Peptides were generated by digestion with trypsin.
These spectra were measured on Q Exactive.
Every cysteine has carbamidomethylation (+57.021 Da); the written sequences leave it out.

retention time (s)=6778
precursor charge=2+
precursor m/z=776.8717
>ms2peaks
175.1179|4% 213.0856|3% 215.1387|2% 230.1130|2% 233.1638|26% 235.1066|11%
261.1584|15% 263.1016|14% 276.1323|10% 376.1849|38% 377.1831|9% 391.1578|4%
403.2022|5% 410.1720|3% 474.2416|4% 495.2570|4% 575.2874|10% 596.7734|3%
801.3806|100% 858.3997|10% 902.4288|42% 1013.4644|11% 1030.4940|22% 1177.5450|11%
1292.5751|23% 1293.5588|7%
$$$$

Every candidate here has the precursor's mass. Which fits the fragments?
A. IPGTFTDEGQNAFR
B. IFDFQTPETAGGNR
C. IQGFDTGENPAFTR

Answer: B
Series b and y, matched ions: 1 for A, 11 for B and 1 for C.

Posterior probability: 99%
Peak identities:
y1: 175.1179
int. QT: 230.1130
a2: 233.1638
int. FD-CO: 235.1066
b2: 261.1584
int. FD: 263.1016
int. FQ: 276.1323
b3: 376.1849
int. FQT: 377.1831
int. DFQ: 391.1578
y4: 403.2022
int. FDF: 410.1720
y5: 474.2416
y6: 575.2874
y8: 801.3806
y9: 902.4288
y10-NH3: 1013.4644
y10: 1030.4940
y11: 1177.5450
y12: 1292.5751